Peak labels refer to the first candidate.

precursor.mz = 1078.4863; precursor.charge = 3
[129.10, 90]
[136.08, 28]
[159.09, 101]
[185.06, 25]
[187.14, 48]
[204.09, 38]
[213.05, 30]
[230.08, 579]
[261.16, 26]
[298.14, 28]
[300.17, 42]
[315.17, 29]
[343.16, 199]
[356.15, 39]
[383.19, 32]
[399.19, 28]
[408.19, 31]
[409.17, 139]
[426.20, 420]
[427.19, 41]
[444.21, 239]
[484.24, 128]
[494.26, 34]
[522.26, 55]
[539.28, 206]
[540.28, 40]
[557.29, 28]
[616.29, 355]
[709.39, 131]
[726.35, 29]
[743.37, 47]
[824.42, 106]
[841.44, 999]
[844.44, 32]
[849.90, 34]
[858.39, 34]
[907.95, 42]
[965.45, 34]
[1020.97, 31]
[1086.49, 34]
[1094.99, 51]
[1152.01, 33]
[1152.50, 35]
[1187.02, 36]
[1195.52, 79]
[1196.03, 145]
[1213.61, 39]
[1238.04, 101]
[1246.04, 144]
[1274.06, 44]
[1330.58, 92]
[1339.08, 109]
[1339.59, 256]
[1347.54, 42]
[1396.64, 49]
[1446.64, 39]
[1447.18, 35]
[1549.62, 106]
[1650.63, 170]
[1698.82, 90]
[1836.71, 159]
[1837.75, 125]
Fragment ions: 261.16 (y2+) | 616.29 (y5+) | 841.44 (y7+) | 1213.61 (y10+) | 1698.82 (y15+) | 849.90 (y15++) | 1152.01 (y20++) | 1195.52 (y21++) | 1246.04 (y22++) | 1339.08 (y23++) | 230.08 (b2+) | 343.16 (b3+) | 444.21 (b4+) | 557.29 (b5+) | 743.37 (b6+) | 824.42 (y7-NH3+) | 1330.58 (y23-NH3++) | 213.05 (b2-NH3+) | 426.20 (b4-H2O+) | 539.28 (b5-H2O+) | 726.35 (b6-NH3+) | 315.17 (a3+) | 300.17 (internal LW) | 356.15 (internal PEE) | 484.24 (internal KPEE) | 709.39 (internal PKPEEK) | 159.09 (immonium W) | 1196.03 (y21++ iso1) | 1339.59 (y23++ iso1)
Matches:
* DNLTLWTSDMQDDGADEIKEDPKPEEKN 90%
Elemental formula: C135H209N35O55S; Monoisotopic mass: 3232.4354 Da; Mass error: +0.5 ppm; Explained intensity: 72%; Bonds covered: 12 of 27; Source protein: 14-3-3 protein 3 (TFT3, P93209); Location: 233-260; Taxon: Solanum lycopersicum; Order taken from the database: D1-N2, D9-D13, G14-I18, K19-D21, P22-K23, P24-E26, K27-N28

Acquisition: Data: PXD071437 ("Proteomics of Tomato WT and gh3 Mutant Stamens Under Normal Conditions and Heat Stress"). Sample species: Solanum lycopersicum. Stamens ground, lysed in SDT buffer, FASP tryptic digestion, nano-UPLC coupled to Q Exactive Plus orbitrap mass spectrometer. Sample conditions: strain: Micro-Tom; material: stamens from 10 mm floral buds. Protease: trypsin.